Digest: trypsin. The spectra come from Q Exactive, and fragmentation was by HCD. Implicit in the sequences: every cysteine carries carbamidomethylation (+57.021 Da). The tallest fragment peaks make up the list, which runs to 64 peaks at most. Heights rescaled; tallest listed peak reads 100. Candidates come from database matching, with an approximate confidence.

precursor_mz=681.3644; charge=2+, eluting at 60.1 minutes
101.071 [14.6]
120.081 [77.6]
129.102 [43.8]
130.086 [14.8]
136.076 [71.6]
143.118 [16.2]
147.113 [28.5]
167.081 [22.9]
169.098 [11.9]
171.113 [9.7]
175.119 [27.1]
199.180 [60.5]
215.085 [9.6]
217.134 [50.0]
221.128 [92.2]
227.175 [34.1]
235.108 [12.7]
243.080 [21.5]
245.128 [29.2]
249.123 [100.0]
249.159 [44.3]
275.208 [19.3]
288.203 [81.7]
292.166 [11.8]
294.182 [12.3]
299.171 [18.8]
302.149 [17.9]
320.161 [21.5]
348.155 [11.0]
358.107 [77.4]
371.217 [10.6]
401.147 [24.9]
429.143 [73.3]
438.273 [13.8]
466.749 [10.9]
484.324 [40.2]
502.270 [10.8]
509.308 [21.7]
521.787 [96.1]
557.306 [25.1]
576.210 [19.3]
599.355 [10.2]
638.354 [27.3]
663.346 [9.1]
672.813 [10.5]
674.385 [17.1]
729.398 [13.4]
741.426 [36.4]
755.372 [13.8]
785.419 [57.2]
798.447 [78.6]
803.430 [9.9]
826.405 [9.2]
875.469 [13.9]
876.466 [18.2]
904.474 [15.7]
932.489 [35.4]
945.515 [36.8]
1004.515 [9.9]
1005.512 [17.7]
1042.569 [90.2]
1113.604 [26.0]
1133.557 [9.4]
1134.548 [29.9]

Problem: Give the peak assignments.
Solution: 175.12 -> y1, 288.20 -> y2, 741.43 -> y6, 371.22 -> y6(2+), 798.45 -> y7, 945.52 -> y8, 1042.57 -> y9, 521.79 -> y9(2+), 1113.60 -> y10, 557.31 -> y10(2+), 249.12 -> b2, 320.16 -> b3, 302.15 -> b3-H2O, 221.13 -> a2, 292.17 -> a3, 169.10 -> internal AP, 217.13 -> internal PF-CO, 245.13 -> internal PF, 101.07 -> imm(Q), 120.08 -> imm(F)

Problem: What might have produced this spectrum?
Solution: TFAPFGPIQDIR
ID confidence: very strong, 99%
Other possibilities: none

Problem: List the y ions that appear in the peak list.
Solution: y1, y2, y6, y7, y8, y9 and y10.

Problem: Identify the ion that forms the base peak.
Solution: It is b2 at m/z 249.123: the first 2 residues (TF), charge 1+.

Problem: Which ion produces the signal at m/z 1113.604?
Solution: The peak at m/z 1113.604 belongs to y10, i.e. the last 10 residues (APFGPIQDIR), charge 1+.

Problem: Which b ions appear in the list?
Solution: b2 and b3.